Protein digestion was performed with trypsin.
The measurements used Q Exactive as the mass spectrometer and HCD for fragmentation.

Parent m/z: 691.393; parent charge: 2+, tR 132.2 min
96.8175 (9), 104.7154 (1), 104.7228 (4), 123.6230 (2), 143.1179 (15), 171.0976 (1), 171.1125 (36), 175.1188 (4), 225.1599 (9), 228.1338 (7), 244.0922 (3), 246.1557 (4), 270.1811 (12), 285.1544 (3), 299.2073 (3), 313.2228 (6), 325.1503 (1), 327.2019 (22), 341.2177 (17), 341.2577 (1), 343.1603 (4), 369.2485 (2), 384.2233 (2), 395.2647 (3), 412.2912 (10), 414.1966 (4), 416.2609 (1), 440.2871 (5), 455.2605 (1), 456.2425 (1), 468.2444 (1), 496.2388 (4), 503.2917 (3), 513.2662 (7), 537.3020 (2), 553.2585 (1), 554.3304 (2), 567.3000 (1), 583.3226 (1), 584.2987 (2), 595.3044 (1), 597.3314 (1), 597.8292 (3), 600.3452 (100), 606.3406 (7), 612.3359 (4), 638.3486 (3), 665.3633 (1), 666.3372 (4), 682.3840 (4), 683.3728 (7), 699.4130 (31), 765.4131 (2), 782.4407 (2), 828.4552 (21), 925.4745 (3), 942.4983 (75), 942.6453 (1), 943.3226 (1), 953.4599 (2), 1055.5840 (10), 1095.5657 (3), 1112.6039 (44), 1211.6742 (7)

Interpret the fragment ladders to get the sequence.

In neutral form, the 2+ precursor at m/z 691.393 has a mass of 1380.771 Da.

y ions in order from the C-terminus, measured from water plus a proton (19.018):
y1 175.1188: +156.1010 = R
y2 246.1557: +71.0369 = A
y4 416.2609: +170.1052 = possibly A + V, or G + L/I
y5 503.2917: +87.0308 = S
y6 600.3452: +97.0535 = P
y7 699.4130: +99.0678 = V
y8 828.4552: +129.0422 = E
y9 942.4983: +114.0431 = N
y10 1055.5840: +113.0857 = L/I
y11 1112.6039: +57.0199 = G
y12 1211.6742: +99.0703 = V
Between the last y ion and the whole peptide (MH+): 170.10 = possibly A + V, or G + L/I

b series, reading in from the N-terminus, initial value a proton (1.007):
b2 171.1125: +170.1052 = possibly A + V, or G + L/I
b3 270.1811: +99.0686 = V
b4 327.2019: +57.0208 = G
b5 440.2871: +113.0852 = L/I
b6 554.3304: +114.0433 = N
b7 683.3728: +129.0424 = E
b8 782.4407: +99.0679 = V

Reading, N- to C-terminus: <170.1052>VGLNEVPS<170.1052>AR (unresolved stretches are given as masses). Read L as L or I.

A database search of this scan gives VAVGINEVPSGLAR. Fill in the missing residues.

170.1052: VA, 170.106 by calculation
170.1052: GL, 170.106 by calculation
Its calculated mass is 1380.773 Da, and the precursor gives 1380.771.

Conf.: confident
Annotated peaks:
y(1)+ 175.1188
y(2)+ 246.1557
y(4)+ 416.2609
y(5)+ 503.2917
y(6)+ 600.3452
y(7)+ 699.4130
y(8)+ 828.4552
y(9)+ 942.4983
y(10)+ 1055.5840
y(11)+ 1112.6039
y(12)+ 1211.6742
y(12)++ 606.3406
b(2)+ 171.1125
b(3)+ 270.1811
b(4)+ 327.2019
b(5)+ 440.2871
b(6)+ 554.3304
b(7)+ 683.3728
b(8)+ 782.4407
y(6)-NH3+ 583.3226
y(9)-NH3+ 925.4745
y(12)-H2O++ 597.3314
y(12)-NH3++ 597.8292
b(6)-NH3+ 537.3020
b(7)-H2O+ 665.3633
b(8)-NH3+ 765.4131
a(2)+ 143.1179
a(4)+ 299.2073
a(5)+ 412.2912
prec-H2O++ 682.3840
int IN 228.1338
int NE 244.0922
int GIN 285.1544
int NEV-H2O 325.1503
int AVGI 341.2177
int NEV 343.1603
int VGIN 384.2233
int GINE 414.1966
int INEV 456.2425